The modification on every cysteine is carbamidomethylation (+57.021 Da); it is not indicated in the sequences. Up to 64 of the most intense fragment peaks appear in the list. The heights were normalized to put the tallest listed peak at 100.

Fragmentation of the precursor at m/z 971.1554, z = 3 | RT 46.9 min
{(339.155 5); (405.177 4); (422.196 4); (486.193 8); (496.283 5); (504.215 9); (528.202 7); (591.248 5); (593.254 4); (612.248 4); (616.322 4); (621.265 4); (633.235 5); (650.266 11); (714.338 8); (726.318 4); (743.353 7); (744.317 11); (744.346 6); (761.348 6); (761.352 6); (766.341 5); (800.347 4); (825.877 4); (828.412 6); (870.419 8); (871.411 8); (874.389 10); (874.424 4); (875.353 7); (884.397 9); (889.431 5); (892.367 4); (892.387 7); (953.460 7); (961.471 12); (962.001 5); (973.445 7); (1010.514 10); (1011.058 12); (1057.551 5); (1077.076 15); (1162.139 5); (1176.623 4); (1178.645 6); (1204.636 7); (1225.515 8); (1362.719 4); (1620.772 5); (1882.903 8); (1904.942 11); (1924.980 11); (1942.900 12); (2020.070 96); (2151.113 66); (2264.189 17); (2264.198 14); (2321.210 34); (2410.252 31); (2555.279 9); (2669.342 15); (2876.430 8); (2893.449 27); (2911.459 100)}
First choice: EINM[+15.9949]SGIMPGNYIISVETQTQTVNKK
How sure: highly likely, 90%
Mods: oxidation on M4 | Precursor mass error: -0.8 ppm | Explained intensity: 55% | Cleavages seen: 10 of 25 | Precursor neutral mass: 2910.444 Da | Residues the ladder does not order: E1-I2, G10-I14, S15-V16, E17-K26
Fragment matches: 1176.623 [y10], 1362.719 [y12], 962.001 [y17²⁺], 2020.070 [y18], 2151.113 [y19], 2264.198 [y20], 2321.210 [y21], 1204.636 [y22²⁺], 2555.279 [y23], 2669.342 [y24], 504.215 [b4], 591.248 [b5], 761.348 [b7], 892.387 [b8], 486.193 [b4-H2O], 743.353 [b7-H2O], 744.317 [b7-NH3], 874.389 [b8-H2O], 875.353 [b8-NH3], 2911.459 [precursor], 405.177 [M[+15.9949]SGI internal]

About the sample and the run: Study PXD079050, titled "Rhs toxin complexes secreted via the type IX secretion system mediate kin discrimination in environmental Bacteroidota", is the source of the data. Material from Chryseobacterium nematophagum was analysed. Recorded for this sample: material: culture supernatant (secreted proteins); genotype: wild type; time: overnight culture; extract: TCA precipitation. Protease for the digest: trypsin. Tandem mass spectra were obtained on timsTOF HT.